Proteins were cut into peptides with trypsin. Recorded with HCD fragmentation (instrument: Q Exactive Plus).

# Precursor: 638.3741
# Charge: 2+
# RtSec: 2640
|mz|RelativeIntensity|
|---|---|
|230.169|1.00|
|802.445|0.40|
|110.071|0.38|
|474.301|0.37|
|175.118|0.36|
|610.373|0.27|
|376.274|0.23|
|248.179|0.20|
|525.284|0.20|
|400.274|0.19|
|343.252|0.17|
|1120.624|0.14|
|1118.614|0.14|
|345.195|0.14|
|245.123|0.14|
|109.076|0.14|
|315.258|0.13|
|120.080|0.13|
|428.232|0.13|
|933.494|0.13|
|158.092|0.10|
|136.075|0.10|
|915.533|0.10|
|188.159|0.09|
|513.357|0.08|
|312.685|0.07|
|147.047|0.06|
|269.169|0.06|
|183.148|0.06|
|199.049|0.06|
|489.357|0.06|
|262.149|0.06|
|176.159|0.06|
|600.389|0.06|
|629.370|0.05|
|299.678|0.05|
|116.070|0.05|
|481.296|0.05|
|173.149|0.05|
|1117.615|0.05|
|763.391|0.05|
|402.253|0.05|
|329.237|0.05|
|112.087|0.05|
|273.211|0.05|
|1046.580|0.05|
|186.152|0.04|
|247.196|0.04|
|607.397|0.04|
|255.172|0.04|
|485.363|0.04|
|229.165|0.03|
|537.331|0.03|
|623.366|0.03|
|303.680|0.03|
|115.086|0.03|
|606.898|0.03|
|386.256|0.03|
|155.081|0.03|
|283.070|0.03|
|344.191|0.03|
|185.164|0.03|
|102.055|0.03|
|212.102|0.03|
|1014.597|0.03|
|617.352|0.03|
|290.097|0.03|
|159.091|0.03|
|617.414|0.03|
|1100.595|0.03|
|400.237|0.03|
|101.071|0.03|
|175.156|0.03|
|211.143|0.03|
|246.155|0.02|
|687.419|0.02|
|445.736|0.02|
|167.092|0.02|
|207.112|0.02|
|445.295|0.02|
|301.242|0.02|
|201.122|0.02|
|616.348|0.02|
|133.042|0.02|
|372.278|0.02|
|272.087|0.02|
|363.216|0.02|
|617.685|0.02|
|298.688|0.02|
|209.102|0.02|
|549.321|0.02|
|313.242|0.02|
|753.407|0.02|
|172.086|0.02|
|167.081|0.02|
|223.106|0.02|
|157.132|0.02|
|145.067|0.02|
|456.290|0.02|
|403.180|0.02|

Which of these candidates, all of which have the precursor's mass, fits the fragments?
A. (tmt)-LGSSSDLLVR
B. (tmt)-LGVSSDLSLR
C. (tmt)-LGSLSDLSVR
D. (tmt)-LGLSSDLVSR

Best fit: D
Matches among the b and y ions: 4 for A, 4 for B, 9 for C and 13 for D.

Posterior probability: 0.99
Matched peaks: y1 175.12 | y2 262.15 | y4 474.30 | y7 763.39 | y9 933.49 | b1 343.25 | b2 400.27 | b3 513.36 | b4 600.39 | b5 687.42 | b6 802.45 | b7 915.53 | b8 1014.60 | y1-NH3 158.09 | y2-NH3 245.12 | y3-NH3 344.19 | y4-H2O 456.29 | a1 315.26 | a2 372.28 | a3 485.36 | parent-H2O 2+ 629.37 | internal SSD-H2O 272.09 | internal SSD 290.10 | internal LSSD 403.18 | Imm-R-NH3 112.09 | tag ion 230.17